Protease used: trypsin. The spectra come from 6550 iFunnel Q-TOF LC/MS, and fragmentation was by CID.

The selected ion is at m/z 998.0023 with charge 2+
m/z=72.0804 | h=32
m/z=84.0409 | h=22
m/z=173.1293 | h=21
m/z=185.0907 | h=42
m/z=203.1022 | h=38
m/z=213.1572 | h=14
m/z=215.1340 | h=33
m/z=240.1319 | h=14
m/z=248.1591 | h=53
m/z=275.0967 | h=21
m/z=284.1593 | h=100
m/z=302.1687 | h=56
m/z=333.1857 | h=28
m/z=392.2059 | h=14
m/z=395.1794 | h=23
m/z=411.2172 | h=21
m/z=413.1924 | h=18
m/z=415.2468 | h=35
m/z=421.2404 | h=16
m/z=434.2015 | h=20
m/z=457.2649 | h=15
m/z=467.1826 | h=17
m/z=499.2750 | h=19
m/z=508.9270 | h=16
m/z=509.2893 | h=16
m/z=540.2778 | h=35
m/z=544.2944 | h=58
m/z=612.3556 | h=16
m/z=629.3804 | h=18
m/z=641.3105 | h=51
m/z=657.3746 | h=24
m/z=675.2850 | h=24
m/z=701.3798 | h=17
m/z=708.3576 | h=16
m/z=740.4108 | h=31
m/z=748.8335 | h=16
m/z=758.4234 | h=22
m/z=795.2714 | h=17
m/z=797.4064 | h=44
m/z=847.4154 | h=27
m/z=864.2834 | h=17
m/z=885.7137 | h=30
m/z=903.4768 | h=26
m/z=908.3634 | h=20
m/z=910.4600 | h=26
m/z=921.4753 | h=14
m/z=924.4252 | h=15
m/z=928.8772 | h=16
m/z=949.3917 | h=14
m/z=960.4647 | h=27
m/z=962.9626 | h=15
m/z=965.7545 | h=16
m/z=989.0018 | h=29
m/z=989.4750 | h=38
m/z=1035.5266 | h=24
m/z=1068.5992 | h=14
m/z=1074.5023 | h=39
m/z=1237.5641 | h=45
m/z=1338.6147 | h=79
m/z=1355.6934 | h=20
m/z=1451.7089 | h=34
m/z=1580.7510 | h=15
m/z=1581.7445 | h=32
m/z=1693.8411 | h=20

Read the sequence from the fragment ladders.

The precursor ion (m/z 998.0023, charge 2+) has a neutral mass of 1993.990 Da.

Here is the y series, read from the C-terminus and starting from water plus a proton (19.018):
y2 248.1591: +229.1413 = a mass that would fit K + T
y3 411.2172: +163.0581 = Y
y5 641.3105: +230.0933 = a mass that would fit E + T, or M + V
y(n) 797.4064: +156.0959 = a mass that would fit R, or G + V
y(n) 960.4647: +163.0583 = Y
y(n) 1074.5023: +114.0376 = N
y(n) 1237.5641: +163.0618 = Y
y(n) 1338.6147: +101.0506 = T
y(n) 1451.7089: +113.0942 = L/I
y(n) 1580.7510: +129.0421 = E
y(n) 1693.8411: +113.0901 = L/I
Going from the last y ion to the whole peptide (MH+): 301.16 = a stretch of undetermined residues

b ladder as read from the N-terminus, with a proton (1.007) as the base:
b2 203.1022: +202.0949 = a mass that would fit A + M, or T + T
b3 302.1687: +99.0665 = V
b4 415.2468: +113.0781 = L/I
b5 544.2944: +129.0476 = E
b6 657.3746: +113.0802 = L/I
b7 758.4234: +101.0488 = T
b8 921.4753: +163.0519 = Y
b9 1035.5266: +114.0513 = N

That gives [202.0949 Da]VLELTYNY[156.0959 Da][230.0933 Da]Y[229.1413 Da]; these steps do not settle the rest. Leu and Ile weigh the same, so both are written L.

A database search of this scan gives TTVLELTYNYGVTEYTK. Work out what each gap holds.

202.0949 = TT (calculated 202.095)
156.0959 = GV (calculated 156.090)
230.0933 = TE (calculated 230.090)
229.1413 = TK (calculated 229.143)
The whole peptide comes to 1993.988 Da, against 1993.990 measured.

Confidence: 0.99
What each peak is: 72.08 -> Imm-V, 185.09 -> b2-18, 203.10 -> b2, 213.16 -> VL internal, 248.16 -> y2, 284.16 -> b3-18, 302.17 -> b3, 411.22 -> y3, 415.25 -> b4, 434.20 -> NYGV internal, 457.26 -> LELT internal, 544.29 -> b5, 629.38 -> a6, 641.31 -> y5, 657.37 -> b6, 740.41 -> b7-18, 758.42 -> b7, 797.41 -> y7, 847.42 -> y14^2+, 903.48 -> b8-18, 921.48 -> b8, 960.46 -> y8, 989.00 -> p-18^2+, 989.48 -> p-17^2+, 1035.53 -> b9, 1074.50 -> y9, 1237.56 -> y10, 1338.61 -> y11, 1451.71 -> y12, 1580.75 -> y13, 1693.84 -> y14